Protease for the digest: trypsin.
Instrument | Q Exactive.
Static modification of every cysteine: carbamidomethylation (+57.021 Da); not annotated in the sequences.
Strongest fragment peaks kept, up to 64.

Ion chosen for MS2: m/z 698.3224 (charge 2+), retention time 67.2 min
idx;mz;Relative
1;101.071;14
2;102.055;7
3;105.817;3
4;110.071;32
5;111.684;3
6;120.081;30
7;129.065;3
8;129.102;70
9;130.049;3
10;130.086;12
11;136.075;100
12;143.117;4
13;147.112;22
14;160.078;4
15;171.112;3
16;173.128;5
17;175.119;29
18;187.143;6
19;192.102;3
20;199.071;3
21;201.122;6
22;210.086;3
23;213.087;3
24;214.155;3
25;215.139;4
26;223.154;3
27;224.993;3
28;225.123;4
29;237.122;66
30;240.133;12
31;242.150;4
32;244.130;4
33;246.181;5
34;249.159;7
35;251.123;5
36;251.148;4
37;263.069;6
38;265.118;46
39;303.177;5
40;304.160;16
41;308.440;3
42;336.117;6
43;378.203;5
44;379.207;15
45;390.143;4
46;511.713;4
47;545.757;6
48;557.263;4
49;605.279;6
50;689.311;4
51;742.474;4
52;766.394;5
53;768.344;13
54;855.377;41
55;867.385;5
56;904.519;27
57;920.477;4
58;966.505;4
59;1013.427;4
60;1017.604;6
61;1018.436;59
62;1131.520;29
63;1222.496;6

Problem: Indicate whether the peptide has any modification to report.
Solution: No, none to report.

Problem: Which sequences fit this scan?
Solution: TYIYSYNQMGR, probability 0.99

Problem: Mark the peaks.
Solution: 101.071 = Imm-Q, 136.075 = Imm-Y, 175.119 = y1, 237.122 = a2, 265.118 = b2, 378.203 = b3, 557.263 = y9-H2O(2+), 605.279 = y5, 689.311 = precursor-H2O(2+), 768.344 = y6, 855.377 = y7, 1018.436 = y8, 1131.520 = y9

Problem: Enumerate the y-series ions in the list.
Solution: y1, y5, y6, y7, y8 and y9.